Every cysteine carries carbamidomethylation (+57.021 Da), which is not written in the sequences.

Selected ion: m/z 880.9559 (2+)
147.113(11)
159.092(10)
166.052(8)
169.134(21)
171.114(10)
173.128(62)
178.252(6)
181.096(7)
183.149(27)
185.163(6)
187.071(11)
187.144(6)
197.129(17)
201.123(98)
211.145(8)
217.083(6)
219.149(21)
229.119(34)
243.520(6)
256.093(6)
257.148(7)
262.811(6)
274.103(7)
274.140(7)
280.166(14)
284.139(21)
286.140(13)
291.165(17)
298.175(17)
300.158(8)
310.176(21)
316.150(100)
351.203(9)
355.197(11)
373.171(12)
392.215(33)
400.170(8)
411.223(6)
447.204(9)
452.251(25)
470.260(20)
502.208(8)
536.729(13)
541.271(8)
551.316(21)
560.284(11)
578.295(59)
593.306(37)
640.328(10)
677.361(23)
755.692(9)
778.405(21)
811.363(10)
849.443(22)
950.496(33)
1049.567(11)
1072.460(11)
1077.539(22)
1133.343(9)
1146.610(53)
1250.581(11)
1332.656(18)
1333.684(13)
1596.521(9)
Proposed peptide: SLDIGEPVTATVWTGSK (secure, 99%)
Chemical formula: C78H125N19O27 | Explained intensity: 63% | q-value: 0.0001 | Taxon: Madurella mycetomatis | Measured neutral mass: 1759.897 Da
Annotated peaks: {"b3": 316.150, "b2": 201.123, "a2": 173.128, "y5": 578.295, "y11": 1146.610, "internal LD": 229.119, "y4": 392.215, "y9": 950.496, "y6": 677.361, "y8": 849.443, "internal PV-CO": 169.134, "y7": 778.405, "internal PVTAT": 470.260, "y13": 1332.656, "internal PVT": 298.175, "internal PV": 197.129, "y3": 291.165, "internal PVT-H2O": 280.166, "internal DIG": 286.140, "y1": 147.113, "y5-H2O": 560.284, "y10": 1049.567, "internal GE": 187.071, "internal IG": 171.114, "immonium W": 159.092, "y3-NH3": 274.140, "b4-H2O": 411.223}

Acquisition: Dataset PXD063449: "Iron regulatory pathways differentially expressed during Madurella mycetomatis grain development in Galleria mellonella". Organism of origin: Madurella mycetomatis. Mycelia grown 7 days in iron-deplete medium, ground in liquid nitrogen, SDS lysis, FASP tryptic digest; 250 ng peptides on Dionex RSLCnano with Q Exactive, 2 h 13 min gradient, Top15 DDA; Proteome Discoverer search. Experimental condition: strain: MM55; material: mycelia; treatment: iron limitation; time: 7 days; medium: iron-deplete yeast nitrogen base with glucose and glutamine, pH 6.5; extract: SDS lysate, FASP tryptic digest. Cleaved with trypsin. Which instrument and fragmentation? Q Exactive and HCD.